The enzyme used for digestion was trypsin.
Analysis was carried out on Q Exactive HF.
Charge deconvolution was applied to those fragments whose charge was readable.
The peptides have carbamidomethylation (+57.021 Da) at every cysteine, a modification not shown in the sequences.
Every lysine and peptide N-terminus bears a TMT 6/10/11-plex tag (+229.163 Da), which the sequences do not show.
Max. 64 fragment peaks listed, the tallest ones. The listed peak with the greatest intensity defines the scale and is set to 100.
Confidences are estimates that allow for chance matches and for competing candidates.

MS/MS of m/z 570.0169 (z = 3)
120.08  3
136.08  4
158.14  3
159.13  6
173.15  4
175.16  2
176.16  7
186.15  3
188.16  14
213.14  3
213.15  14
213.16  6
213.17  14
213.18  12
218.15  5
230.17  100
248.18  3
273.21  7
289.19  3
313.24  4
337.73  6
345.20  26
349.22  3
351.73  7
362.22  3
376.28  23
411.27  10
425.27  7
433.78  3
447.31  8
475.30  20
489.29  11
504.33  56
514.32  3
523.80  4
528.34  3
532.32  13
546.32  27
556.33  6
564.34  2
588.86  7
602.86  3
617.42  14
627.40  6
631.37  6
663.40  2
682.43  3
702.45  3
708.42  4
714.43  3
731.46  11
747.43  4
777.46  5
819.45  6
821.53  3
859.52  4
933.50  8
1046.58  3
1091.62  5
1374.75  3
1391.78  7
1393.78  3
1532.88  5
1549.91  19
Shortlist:
1. DKFQNIGAK: 99%
Mass error: +0.0 ppm
Share of listed intensity explained: 55%
Backbone bonds with an ion: 8 of 8
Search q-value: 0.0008
Interpreted peaks: 120.08 is Imm-F, 230.17 is intact tag, 345.20 is b1, 351.73 is b2^2+, 376.28 is y1, 425.27 is b3^2+, 447.31 is y2, 489.29 is b4^2+, 504.33 is y3, 546.32 is b5^2+, 564.34 is parent-NH3^3+, 602.86 is b6^2+, 617.42 is y4, 631.37 is b7^2+, 682.43 is y8^2+, 702.45 is b2, 714.43 is y5-NH3, 731.46 is y5, 747.43 is internal KFQN, 821.53 is a3, 859.52 is y6, 1091.62 is b5